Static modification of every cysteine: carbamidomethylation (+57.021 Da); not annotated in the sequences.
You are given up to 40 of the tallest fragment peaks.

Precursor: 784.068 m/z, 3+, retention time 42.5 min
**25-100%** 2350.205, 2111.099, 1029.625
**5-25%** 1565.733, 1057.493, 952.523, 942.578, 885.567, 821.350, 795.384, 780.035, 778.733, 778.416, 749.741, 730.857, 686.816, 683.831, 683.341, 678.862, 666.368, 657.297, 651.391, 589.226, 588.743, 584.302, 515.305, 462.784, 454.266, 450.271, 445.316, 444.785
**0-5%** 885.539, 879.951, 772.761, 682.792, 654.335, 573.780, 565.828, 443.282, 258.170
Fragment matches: y4 = 445.316, y8 = 885.539, y8^2 = 443.282, y9 +G = 942.578, y10^2 +S = 515.305, y11^2 +T = 565.828, y14^2 +FDY = 778.416, y19 = 2111.099, b4 = 450.271, b7 +SEE = 795.384, b9 +FD = 1057.493, y9-H2O^2 = 462.784, prec = 2350.205
Candidate sequences: {"(pyro)-QKPISEEFDYTSGPTIEVAKK": "very likely"}
Chemical formula: C106H164N24O36
Calculated mass: 2349.1740 Da
Share of listed intensity explained: 56%
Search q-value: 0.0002
Order taken from the database: Q1-K2, P3-I4, S5-E7, F8-D9, P14-E17, V18-K21

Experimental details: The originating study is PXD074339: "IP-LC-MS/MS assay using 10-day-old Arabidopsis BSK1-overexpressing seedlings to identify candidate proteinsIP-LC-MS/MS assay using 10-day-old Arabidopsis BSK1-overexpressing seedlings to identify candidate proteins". Organism(s): Arabidopsis thaliana. Conditions of this sample: material: seedlings; time: 10 days; extract: anti-GFP immunoprecipitation. Cleaved with trypsin. Instrument used: timsTOF Pro. Fragmentation used: CID.